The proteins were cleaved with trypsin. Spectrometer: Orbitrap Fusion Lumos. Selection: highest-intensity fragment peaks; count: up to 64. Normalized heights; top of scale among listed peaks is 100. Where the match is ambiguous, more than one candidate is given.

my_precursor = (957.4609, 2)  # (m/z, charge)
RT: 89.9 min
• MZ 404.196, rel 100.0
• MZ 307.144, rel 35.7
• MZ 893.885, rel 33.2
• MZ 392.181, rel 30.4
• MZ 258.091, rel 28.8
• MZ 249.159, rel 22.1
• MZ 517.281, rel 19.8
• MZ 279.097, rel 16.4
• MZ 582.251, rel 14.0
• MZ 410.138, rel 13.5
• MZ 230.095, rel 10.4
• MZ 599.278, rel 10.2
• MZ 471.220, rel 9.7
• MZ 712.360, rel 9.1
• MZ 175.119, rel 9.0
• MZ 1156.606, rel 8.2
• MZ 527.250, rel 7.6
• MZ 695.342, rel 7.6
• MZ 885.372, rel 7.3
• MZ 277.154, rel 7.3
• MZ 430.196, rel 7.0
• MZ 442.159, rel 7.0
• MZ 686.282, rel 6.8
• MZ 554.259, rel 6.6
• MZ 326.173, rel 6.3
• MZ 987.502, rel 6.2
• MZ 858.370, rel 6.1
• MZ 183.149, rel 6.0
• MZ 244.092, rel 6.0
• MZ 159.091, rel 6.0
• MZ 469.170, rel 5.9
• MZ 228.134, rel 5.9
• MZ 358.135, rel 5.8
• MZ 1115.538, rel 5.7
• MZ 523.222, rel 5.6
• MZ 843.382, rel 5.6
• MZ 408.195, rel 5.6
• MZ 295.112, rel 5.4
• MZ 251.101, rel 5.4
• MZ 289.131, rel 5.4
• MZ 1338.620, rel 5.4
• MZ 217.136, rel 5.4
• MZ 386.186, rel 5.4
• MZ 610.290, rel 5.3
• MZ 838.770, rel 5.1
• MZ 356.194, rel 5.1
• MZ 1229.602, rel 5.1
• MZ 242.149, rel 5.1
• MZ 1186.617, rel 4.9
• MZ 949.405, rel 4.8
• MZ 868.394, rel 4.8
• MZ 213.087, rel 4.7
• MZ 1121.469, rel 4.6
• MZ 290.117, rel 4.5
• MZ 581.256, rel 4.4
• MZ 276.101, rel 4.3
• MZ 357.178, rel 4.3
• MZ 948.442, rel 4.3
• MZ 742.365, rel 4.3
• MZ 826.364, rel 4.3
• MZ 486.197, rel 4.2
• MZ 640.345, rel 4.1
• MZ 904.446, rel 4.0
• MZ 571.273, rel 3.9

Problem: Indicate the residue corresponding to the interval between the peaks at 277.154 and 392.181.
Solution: A residue mass of 115.027, that of aspartate (D), matches the observed gap of 115.027.

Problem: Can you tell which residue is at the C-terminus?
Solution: Lysine [K].

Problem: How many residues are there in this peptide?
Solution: 15 residues long.

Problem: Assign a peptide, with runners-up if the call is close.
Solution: LYDYMLQDQNIIPC(cam)K 99%

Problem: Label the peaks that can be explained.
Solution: {"249.159": "a2", "277.154": "b2", "289.131": "y2-H2O", "290.117": "y2-NH3", "307.144": "y2", "356.194": "internal QNI", "357.178": "internal LQD", "358.135": "internal DQN", "386.186": "y3-H2O", "392.181": "b3", "404.196": "y3", "408.195": "internal YML", "410.138": "internal DYM", "442.159": "internal YDY", "471.220": "internal DQNI", "486.197": "internal QDQN", "517.281": "y4", "523.222": "internal DYML", "686.282": "b5", "948.442": "parent-H2O++", "987.502": "y8", "1115.538": "y9"}